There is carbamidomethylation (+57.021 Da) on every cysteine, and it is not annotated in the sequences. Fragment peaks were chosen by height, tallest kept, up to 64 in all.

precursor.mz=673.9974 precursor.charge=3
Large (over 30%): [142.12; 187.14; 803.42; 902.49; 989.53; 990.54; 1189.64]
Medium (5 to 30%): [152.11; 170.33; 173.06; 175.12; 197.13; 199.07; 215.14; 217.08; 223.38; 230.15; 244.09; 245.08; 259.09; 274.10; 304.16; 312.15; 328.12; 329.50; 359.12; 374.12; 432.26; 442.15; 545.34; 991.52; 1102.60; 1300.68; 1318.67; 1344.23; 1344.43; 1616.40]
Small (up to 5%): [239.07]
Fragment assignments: 175.12 [y1]; 304.16 [y2]; 432.26 [y3]; 545.34 [y4]; 803.42 [y6]; 902.49 [y7]; 989.53 [y8]; 1102.60 [y9]; 1189.64 [y10]; 1318.67 [y11]; 215.14 [b2]; 1300.68 [y11-H2O]; 197.13 [b2-H2O]; 312.15 [b3-H2O]; 187.14 [a2]; 173.06 [internal DG]; 199.07 [internal TD-H2O]; 217.08 [internal TD]; 244.09 [internal DGA]; 245.08 [internal DE]; 259.09 [internal EE]; 274.10 [internal TDG]; 359.12 [internal DGAD]; 374.12 [internal DEE]
Rank 1: LTDGADEESLSVEELKER
Posterior probability: 0.99
Mods: none
Molecular formula: C83H138N22O36
Calculated monoisotopic mass: 2018.9644 Da
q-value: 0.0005
Protein match: TOG domain-containing protein (SMACR_00424, A0A8S8ZUL2)
Position in protein: 392-409
Protein's organism: Sordaria macrospora

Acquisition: The material is from Sordaria macrospora. Conditions of this sample: genotype: wild type; medium: SWG medium. Digested with trypsin. Instrument: Q Exactive HF; fragmentation: HCD.